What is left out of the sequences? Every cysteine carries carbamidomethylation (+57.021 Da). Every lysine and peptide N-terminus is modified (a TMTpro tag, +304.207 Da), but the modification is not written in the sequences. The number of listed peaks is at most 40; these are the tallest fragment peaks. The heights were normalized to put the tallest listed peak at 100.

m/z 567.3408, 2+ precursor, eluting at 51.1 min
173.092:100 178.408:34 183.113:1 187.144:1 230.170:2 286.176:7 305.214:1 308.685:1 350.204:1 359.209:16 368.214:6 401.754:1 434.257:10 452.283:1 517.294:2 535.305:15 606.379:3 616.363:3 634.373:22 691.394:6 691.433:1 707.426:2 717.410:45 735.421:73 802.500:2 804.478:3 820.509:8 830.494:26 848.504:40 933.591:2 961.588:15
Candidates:
1) ETVTILPG (99%)
Modified residues: only the fixed ones | Chemical formula: C45[13C]7H89N9[15N]2O16 | Calculated mass: 1132.6664 Da | Precursor error: +0.5 ppm | Bond coverage: 6 of 7 | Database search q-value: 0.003 | From protein: Succinyl-CoA:3-ketoacid coenzyme A transferase 1, mitochondrial (OXCT1, P55809) | Species: Homo sapiens | Peptide ends: one end was not made by the enzyme
Assigned peaks: 173.09 y2, 286.18 y3, 434.26 b1, 535.31 b2, 634.37 b3, 735.42 b4, 848.50 b5, 961.59 b6, 517.29 b2-H2O, 616.36 b3-H2O, 717.41 b4-H2O, 830.49 b5-H2O, 606.38 a3, 707.43 a4, 820.51 a5, 933.59 a6, 305.21 cleaved tag

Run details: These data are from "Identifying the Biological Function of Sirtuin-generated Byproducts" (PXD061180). The sample was sourced from Homo sapiens. Sample conditions: strain: HCT116; material: cell lysate; extract: soluble fraction after 48-58 °C heat gradient; multiplexed treatments: water control, O-acetyl-ADP-ribose, ADP-ribose, nicotinamide, NAD, AMP (1 mM each). Proteins were digested with trypsin. Note that the data were acquired on Orbitrap Fusion Lumos with HCD fragmentation.